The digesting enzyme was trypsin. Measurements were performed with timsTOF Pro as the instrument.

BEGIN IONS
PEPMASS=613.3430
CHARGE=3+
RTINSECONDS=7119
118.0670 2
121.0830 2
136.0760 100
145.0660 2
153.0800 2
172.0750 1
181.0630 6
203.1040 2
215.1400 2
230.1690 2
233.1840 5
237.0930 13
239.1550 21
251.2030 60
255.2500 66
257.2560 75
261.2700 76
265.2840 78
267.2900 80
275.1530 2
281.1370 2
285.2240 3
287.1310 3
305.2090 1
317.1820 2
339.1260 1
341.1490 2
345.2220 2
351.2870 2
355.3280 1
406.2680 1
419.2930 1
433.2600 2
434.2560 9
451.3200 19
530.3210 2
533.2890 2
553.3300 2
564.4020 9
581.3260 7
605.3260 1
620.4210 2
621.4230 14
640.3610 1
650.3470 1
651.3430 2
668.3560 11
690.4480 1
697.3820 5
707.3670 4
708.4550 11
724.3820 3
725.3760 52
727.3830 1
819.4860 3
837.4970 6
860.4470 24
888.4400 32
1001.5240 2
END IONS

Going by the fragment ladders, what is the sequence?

Neutral mass 1837.007 Da (precursor m/z 613.3430, 3+).

The y ladder begins at 19.018 (water plus a proton) and is read from the C-terminus:
y1 451.3200: +432.3022 = K(+304.21)
y2 564.4020: +113.0820 = L/I
y3 621.4230: +57.0210 = G
y4 708.4550: +87.0320 = S
y5 837.4970: +129.0420 = E
Last y ion to whole peptide (MH+): 1000.52 = a stretch that the mass alone does not identify

b ladder, read from the N-terminal end, beginning with a proton (1.007):
b1 434.2560: +433.2487 = E with the terminal +304.21
b2 581.3260: +147.0700 = F
b3 668.3560: +87.0300 = S
b4 725.3760: +57.0200 = G
b5 888.4400: +163.0640 = Y
b6 1001.5240: +113.0840 = L/I

Match: [TMTpro]-EFSGYIESGLK[TMTpro], calculated mass 1837.012 Da. These steps cannot tell L from I.

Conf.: 99%
Peak identities: 136.0760 [imm(Y)], 725.3760 [b4+], 888.4400 [b5+], 860.4470 [a5+], 451.3200 [y1+], 621.4230 [y3+], 708.4550 [y4+], 668.3560 [b3+], 564.4020 [y2+], 434.2560 [b1+], 581.3260 [b2+], 837.4970 [y5+], 697.3820 [a4+], 707.3670 [b4-H2O+], 819.4860 [y5-H2O+], 553.3300 [a2+], 1001.5240 [b6+], 640.3610 [a3+], 650.3470 [b3-H2O+], 690.4480 [y4-H2O+]